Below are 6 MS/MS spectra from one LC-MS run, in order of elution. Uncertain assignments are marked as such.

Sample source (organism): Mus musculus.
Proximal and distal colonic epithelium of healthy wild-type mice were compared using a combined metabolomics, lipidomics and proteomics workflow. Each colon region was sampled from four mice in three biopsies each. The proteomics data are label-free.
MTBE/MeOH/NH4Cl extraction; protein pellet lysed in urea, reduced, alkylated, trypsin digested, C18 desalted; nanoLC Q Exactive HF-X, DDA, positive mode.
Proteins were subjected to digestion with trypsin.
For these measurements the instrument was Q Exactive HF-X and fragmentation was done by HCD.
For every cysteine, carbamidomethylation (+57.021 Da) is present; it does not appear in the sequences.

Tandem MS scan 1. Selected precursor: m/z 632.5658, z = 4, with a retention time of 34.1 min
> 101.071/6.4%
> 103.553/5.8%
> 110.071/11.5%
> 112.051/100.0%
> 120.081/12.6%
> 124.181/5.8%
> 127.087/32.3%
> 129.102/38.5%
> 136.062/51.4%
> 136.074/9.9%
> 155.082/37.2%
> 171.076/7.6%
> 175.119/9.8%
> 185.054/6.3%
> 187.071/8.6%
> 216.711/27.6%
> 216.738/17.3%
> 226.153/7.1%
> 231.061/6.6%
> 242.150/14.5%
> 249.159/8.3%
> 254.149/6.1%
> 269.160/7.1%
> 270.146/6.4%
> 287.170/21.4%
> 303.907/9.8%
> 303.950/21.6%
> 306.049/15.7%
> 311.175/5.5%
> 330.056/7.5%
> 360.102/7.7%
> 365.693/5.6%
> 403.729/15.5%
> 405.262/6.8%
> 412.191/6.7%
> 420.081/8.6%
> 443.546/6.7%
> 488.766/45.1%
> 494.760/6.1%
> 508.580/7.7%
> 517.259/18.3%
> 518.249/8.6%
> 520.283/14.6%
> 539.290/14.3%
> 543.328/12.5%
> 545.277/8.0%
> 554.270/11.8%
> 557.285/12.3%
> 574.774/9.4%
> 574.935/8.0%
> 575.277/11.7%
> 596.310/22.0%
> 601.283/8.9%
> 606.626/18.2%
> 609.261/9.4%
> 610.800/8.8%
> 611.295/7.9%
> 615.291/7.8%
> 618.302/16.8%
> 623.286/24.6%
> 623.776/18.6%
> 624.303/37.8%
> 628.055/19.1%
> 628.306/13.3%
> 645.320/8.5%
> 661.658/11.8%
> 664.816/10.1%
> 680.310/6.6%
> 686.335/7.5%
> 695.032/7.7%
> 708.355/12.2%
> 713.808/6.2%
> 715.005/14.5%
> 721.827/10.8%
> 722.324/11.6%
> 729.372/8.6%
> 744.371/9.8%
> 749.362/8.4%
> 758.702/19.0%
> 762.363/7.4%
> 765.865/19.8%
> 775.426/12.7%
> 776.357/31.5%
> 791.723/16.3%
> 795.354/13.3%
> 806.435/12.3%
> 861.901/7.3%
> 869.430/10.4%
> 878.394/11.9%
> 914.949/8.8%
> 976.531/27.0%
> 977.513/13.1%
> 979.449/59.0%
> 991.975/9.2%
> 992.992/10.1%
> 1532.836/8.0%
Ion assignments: 110.07 [immonium H], 127.09 [a2], 155.08 [b2], 175.12 [y1], 226.15 [a3], 254.15 [b3], 270.15 [y5 2+], 311.18 [b4], 403.73 [y8 2+], 488.77 [y10 2+], 539.29 [y5], 545.28 [b6], 557.29 [y11 2+], 596.31 [y6], 628.06 [precursor-H2O 4+], 628.31 [precursor-NH3 4+], 661.66 [y21 3+], 708.36 [y15 2+], 758.70 [y24 3+], 765.87 [y16 2+], 776.36 [b17 2+], 791.72 [y25 3+], 869.43 [b10], 914.95 [y19 2+], 976.53 [y10], 991.98 [y21 2+]
Potential peptides: {"GPVGPHGPP[Oxidation]GKDGTSGHP[Oxidation]GPIGPP[Oxidation]GPR": "moderate, 65%", "other": "very low, 35%"}
Observed mass: 2526.234 Da

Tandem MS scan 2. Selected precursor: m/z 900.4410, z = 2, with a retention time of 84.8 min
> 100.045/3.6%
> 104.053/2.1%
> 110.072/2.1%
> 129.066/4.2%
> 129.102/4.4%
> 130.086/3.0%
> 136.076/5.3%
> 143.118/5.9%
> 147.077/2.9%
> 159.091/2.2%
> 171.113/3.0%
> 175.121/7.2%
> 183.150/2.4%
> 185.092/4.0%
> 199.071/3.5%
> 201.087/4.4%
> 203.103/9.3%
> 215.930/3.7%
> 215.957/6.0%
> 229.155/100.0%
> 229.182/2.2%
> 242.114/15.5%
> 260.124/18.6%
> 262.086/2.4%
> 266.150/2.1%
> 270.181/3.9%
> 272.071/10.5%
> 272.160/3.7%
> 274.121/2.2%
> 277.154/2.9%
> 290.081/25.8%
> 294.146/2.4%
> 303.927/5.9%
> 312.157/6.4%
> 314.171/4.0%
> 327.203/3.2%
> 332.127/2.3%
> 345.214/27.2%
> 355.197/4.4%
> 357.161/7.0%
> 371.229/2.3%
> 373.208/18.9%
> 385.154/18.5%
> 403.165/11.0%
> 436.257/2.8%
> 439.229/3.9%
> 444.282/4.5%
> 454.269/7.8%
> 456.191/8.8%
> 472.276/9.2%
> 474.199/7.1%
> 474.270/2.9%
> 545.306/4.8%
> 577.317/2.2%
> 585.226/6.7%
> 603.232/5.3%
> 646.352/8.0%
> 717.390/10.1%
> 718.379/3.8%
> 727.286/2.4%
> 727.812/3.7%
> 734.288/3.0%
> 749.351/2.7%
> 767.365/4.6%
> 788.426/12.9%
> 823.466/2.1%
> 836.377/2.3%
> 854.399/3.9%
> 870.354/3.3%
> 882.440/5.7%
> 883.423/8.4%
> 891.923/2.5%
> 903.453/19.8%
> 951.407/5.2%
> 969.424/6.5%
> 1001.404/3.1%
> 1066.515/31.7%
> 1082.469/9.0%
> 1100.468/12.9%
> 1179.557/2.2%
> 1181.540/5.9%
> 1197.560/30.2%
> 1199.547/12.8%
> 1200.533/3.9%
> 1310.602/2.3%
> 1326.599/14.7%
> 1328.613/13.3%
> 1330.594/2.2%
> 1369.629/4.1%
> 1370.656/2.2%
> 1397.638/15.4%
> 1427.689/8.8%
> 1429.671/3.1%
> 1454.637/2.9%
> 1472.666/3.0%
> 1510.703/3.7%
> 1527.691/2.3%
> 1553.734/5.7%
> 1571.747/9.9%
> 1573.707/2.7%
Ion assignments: 104.05 [immonium M], 110.07 [immonium H], 185.09 [b2-H2O], 203.10 [b2], 229.16 [y2], 242.11 [b3-H2O], 260.12 [b3], 270.18 [int. GIV], 272.16 [int. TGI], 345.21 [a4], 355.20 [b4-H2O], 371.23 [int. TGIV], 373.21 [b4], 439.23 [int. VTHT], 444.28 [a5], 454.27 [b5-H2O], 472.28 [b5], 823.47 [y8], 891.92 [precursor-NH3 2+], 1179.56 [y12-H2O], 1310.60 [y13-H2O], 1328.61 [y13], 1427.69 [y14], 1472.67 [b15], 1553.73 [b16-H2O], 1571.75 [b16]
Potential peptides: {"TTGIVMDSGDGVTHTVPI": "high, 90%"}
Mass error: -5.4 ppm
Observed mass: 1798.867 Da
Residues the ladder does not order: M6-D10, G11-T15, P17-I18

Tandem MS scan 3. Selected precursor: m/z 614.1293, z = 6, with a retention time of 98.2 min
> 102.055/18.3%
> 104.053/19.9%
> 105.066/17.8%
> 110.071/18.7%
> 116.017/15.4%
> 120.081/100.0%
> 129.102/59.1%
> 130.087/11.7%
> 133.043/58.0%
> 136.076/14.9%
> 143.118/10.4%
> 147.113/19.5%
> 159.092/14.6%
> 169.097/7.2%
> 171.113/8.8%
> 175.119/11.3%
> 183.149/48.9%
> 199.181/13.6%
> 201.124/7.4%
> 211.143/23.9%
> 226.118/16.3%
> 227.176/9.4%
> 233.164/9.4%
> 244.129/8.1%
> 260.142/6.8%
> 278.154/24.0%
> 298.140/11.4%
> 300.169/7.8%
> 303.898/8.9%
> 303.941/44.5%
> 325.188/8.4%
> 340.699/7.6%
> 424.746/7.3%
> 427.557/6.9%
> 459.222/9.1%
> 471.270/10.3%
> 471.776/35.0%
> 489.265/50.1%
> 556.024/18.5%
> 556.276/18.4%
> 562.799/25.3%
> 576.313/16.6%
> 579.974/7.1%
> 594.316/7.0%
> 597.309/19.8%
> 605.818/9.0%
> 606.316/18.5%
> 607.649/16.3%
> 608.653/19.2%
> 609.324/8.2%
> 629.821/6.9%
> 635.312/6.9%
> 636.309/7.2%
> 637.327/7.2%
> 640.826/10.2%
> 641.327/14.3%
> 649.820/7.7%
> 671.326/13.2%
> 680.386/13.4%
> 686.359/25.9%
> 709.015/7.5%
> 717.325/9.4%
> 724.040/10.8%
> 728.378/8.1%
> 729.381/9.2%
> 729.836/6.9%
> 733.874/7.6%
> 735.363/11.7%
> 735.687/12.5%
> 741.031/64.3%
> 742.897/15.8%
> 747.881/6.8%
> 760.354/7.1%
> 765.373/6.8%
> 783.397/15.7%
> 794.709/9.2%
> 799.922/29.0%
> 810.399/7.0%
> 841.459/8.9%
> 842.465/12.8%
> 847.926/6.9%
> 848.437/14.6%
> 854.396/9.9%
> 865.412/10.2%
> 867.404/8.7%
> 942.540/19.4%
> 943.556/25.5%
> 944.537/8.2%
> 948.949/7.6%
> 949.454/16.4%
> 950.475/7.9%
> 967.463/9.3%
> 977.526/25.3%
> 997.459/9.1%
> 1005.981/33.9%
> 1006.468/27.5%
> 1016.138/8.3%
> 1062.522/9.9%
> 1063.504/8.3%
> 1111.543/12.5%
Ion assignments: 102.06 [immonium E], 104.05 [immonium M], 110.07 [immonium H], 120.08 [immonium F], 129.10 [y1-H2O], 130.09 [y1-NH3], 133.04 [immonium C(cam)], 136.08 [immonium Y], 147.11 [y1], 159.09 [immonium W], 211.14 [b2-NH3], 260.14 [y2-H2O], 278.15 [y2], 298.14 [int. PAE], 340.70 [b6 2+], 424.75 [b8 2+], 489.27 [b9 2+], 562.80 [b10 2+], 597.31 [b11-H2O 2+], 606.32 [b11 2+], 640.83 [b12-H2O 2+], 641.33 [y9 2+], 649.82 [b12 2+], 680.39 [b6], 709.02 [y17 3+], 717.33 [y5], 729.84 [b13 2+], 747.88 [y11 2+], 783.40 [y12 2+], 794.71 [y19 3+], 847.93 [y13 2+], 854.40 [y6], 948.95 [y15 2+], 949.45 [y7-H2O], 967.46 [y7], 977.53 [b9], 997.46 [y16-H2O 2+], 1006.47 [y16 2+], 1111.54 [y18 2+]
Potential peptides: {"VKAHIMPAEFSSCPLN[Deamidated]SDEAVNKWLHFYEMK": "high, 90%"}
Mass error: +0.3 ppm
Observed mass: 3678.732 Da
Residues the ladder does not order: V1-M6, P7-A8, S17-D18, V21-N22, K23-W24, F27-E29

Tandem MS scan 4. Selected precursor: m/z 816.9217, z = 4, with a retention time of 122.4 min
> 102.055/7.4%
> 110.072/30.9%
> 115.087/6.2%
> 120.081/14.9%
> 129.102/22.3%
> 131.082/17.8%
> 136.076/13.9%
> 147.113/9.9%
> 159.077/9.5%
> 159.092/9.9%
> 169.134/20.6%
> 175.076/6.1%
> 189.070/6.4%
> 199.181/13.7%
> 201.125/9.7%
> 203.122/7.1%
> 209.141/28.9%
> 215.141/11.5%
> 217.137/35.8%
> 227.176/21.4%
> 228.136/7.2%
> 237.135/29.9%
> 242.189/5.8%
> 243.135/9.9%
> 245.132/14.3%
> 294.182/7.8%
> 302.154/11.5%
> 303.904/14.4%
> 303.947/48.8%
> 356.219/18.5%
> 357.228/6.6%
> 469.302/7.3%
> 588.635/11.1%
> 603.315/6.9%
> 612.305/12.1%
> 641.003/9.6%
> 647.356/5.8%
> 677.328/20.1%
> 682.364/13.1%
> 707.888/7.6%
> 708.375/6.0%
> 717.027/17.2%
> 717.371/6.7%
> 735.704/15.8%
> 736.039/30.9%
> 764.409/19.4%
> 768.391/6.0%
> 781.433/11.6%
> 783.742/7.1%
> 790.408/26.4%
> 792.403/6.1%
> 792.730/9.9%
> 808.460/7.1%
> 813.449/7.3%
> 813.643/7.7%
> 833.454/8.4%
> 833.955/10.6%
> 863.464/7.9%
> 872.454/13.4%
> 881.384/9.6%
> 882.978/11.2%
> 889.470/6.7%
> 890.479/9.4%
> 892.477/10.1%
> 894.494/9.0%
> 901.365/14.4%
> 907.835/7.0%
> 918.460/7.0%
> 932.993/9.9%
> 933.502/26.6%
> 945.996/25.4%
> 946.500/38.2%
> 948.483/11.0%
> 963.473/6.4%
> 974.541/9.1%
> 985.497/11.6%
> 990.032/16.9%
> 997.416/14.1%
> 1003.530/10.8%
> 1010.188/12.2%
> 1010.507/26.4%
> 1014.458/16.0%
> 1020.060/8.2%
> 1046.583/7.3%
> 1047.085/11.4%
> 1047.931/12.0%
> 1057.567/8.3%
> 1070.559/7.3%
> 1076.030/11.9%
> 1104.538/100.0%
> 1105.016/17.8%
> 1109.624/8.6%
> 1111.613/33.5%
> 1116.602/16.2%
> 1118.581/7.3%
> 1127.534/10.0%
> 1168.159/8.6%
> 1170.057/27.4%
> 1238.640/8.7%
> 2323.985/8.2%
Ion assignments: 102.06 [immonium E], 110.07 [immonium H], 120.08 [immonium F], 129.10 [y1-H2O], 147.11 [y1], 209.14 [a2], 228.14 [int. GLG], 237.14 [b2], 356.22 [int. ELI], 677.33 [y6], 717.03 [b20 3+], 736.04 [b21 3+], 790.41 [y7], 792.73 [b23 3+], 863.46 [b25 3+], 872.45 [y8-NH3], 889.47 [y8], 901.37 [b8], 918.46 [b17 2+], 946.50 [y9], 1010.19 [y29 3+], 1010.51 [b19 2+], 1014.46 [b9], 1116.60 [y11], 1127.53 [b10], 1238.64 [y24-NH3 2+]
Potential peptides: {"HVFGESDELIGQ[Deamidated]KVSHALAEGLGVIACIGEK": "moderate, 75%", "HVFGESDELIGQKVSHALAEGLGVIACIGEK at M+1": "very low, 5%", "other": "very low, 20%"}
Observed mass: 3263.658 Da

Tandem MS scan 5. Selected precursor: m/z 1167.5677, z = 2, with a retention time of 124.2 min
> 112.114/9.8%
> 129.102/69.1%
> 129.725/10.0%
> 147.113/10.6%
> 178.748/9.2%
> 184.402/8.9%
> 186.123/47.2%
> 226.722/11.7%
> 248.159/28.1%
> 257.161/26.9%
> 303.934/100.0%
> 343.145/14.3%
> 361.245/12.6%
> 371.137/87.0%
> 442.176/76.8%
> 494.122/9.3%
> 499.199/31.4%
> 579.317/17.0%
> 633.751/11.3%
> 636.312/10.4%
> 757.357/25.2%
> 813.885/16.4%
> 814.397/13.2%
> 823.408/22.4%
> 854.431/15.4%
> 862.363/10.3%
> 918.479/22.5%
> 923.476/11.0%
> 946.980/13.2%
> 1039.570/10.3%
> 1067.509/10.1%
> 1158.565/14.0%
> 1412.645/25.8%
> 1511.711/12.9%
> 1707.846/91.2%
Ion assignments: 129.10 [y1-H2O], 147.11 [y1], 186.12 [int. GK], 248.16 [y2], 257.16 [int. AGK], 343.15 [a3], 361.25 [y3], 371.14 [b3], 442.18 [b4], 499.20 [b5], 579.32 [y5], 757.36 [b14 2+], 813.89 [b15 2+], 823.41 [b8], 854.43 [y15 2+], 918.48 [y16 2+], 946.98 [y17 2+], 1158.57 [precursor-H2O 2+], 1412.65 [y12], 1511.71 [y13], 1707.85 [y15]
Potential peptides: {"CN[Ammonia-loss]LAGKPVVCATQMLESMITK": "moderate, 75%", "other": "very low, 25%"}
Observed mass: 2333.121 Da

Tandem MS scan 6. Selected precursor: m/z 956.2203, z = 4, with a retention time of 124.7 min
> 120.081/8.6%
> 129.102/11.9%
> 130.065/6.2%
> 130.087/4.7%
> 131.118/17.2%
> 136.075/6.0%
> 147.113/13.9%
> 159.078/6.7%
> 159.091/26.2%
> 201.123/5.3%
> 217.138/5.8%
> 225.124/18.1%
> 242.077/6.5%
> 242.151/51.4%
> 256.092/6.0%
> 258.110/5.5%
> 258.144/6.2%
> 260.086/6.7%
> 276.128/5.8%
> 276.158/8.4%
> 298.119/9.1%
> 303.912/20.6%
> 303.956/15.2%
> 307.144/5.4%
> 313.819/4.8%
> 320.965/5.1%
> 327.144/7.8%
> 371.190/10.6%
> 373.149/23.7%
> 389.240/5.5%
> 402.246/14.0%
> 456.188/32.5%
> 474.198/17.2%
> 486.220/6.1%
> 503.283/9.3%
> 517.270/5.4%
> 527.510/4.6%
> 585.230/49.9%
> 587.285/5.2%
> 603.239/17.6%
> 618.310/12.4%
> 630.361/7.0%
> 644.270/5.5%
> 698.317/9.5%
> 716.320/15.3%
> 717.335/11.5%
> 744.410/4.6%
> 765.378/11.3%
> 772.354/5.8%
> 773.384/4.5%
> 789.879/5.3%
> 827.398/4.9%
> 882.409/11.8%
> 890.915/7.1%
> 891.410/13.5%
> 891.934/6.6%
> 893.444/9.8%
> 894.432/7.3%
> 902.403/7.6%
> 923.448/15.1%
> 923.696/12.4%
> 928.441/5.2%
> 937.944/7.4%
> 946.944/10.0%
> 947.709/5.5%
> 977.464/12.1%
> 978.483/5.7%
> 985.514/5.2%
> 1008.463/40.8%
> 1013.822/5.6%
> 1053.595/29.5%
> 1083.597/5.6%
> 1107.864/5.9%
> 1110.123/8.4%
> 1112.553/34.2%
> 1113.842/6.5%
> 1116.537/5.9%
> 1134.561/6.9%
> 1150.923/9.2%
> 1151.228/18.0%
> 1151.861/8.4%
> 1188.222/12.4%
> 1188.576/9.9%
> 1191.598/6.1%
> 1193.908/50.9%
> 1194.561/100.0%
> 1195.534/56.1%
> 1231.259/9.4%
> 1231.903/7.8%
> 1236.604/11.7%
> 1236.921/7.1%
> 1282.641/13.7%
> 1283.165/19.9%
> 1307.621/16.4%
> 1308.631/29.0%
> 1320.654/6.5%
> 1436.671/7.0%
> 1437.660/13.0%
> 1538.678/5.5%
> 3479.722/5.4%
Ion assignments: 225.12 [b2-NH3], 242.15 [b2], 258.14 [int. SAV], 371.19 [b3], 402.25 [y4], 486.22 [b4], 517.27 [y5], 630.36 [y6], 644.27 [int. PSLCGE], 765.38 [b7-H2O], 977.46 [y9], 1112.55 [y31 3+], 1134.56 [b21-H2O 2+], 1191.60 [y11], 1193.91 [y33 3+], 1236.60 [y34 3+], 1282.64 [y24 2+], 1320.65 [y12]
Potential peptides: {"IQEDPSLCGEKPSISAVTMELSKETLDTMLDGLGR at M+1": "high, 90%"}
Observed mass: 3820.852 Da (M+1 peak)
Residues the ladder does not order: P5-K11, P12-K23, T25-L26, D27-M29, G32-R35